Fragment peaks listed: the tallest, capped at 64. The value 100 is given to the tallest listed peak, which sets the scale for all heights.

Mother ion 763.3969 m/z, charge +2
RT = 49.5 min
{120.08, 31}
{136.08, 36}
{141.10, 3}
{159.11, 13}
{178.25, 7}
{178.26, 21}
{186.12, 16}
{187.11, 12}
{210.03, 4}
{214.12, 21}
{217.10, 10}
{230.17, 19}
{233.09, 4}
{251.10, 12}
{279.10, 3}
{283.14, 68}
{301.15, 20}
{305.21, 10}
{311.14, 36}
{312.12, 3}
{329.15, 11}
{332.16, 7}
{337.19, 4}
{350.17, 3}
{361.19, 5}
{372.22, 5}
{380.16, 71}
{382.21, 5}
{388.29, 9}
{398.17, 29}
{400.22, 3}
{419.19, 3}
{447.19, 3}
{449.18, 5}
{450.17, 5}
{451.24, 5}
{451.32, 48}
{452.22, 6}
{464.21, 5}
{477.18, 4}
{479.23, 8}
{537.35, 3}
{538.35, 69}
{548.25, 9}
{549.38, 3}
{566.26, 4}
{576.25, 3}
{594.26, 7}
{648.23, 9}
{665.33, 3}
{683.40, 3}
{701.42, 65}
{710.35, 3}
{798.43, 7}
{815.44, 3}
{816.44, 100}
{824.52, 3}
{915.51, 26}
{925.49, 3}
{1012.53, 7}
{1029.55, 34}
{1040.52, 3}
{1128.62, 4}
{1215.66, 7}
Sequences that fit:
* FYSVNVDYSK(tmtpro) (99%)
Elemental formula: C65[13C]7H105N13[15N]2O21
Monoisotopic mass: 1524.7785 Da
Share of listed intensity explained: 82%
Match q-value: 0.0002
From protein: Cytochrome c oxidase subunit NDUFA4 (Ndufa4, Q62425)
Protein positions: 65-74
Neutral mass: 1524.779 Da
Order taken from the database: F1-Y2
Explained peaks:
  451.32 y1
  538.35 y2
  701.42 y3
  816.44 y4
  915.51 y5
  1029.55 y6
  1128.62 y7
  1215.66 y8
  311.14 b2
  398.17 b3
  710.35 b6
  683.40 y3-H2O
  798.43 y4-H2O
  1012.53 y6-NH3
  380.16 b3-H2O
  479.23 b4-H2O
  594.26 b5-NH3
  283.14 a2
  159.11 internal-SV-CO
  186.12 internal-VN-CO
  187.11 internal-SV
  214.12 internal-VN
  233.09 internal-YS-H2O
  251.10 internal-YS
  279.10 internal-DY
  301.15 internal-SVN
  329.15 internal-NVD
  332.16 internal-YSV-H2O
  350.17 internal-YSV
  400.22 internal-SVNV
  464.21 internal-YSVN
  120.08 imm. F
  136.08 imm. Y
  305.21 tag ion

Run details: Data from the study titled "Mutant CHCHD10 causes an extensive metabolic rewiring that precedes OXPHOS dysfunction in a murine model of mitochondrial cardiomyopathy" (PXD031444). Species sampled: Mus musculus. The sample: material: heart. Digestion enzyme: trypsin. Spectra from Orbitrap Fusion Lumos, fragmentation method HCD.